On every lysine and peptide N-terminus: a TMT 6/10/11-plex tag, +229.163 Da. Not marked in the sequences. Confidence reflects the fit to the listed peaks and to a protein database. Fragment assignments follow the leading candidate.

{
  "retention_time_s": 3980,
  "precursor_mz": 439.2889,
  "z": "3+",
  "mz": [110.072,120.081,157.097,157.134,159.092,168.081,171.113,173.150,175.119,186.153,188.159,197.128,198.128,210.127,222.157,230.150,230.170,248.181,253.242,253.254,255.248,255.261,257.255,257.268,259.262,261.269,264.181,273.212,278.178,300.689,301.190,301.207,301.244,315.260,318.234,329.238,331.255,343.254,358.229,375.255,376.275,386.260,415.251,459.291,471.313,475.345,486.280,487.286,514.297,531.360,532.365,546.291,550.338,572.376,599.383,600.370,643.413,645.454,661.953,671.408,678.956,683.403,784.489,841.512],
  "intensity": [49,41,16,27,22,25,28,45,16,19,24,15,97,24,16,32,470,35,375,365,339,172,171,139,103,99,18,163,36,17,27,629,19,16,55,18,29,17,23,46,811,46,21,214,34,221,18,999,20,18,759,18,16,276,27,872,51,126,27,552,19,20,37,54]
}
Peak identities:
487.286 b2
600.370 b3
376.275 y1
532.365 y3
301.207 b1
671.408 b4
230.170 whole tag
572.376 a3
475.345 y2
459.291 a2
273.212 a1
645.454 y4
841.512 b6
643.413 a4
784.489 b5
171.113 int(LG)
159.092 imm(W)
157.097 int(GV)
Sequence: AWLALGVK (high, 99%)
Modified residues: only the fixed ones | Formula: C58[13C]8H108N12[15N]2O13 | Theoretical neutral mass: 1314.8429 Da | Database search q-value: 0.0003 | Protein: ERBB-3 BINDING PROTEIN 1 (KIW84_056729, A0A9D4X406) | Location: 350-357 | Protein's organism: Pisum sativum | Observed mass: 1314.845 Da

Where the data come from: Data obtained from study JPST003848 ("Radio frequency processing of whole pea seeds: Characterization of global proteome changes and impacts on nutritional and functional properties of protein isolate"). Sample: Lathyrus oleraceus subsp. oleraceus. Sample details: material: seed protein isolate. Protein cleavage by trypsin. What were the spectra measured on? Q Exactive.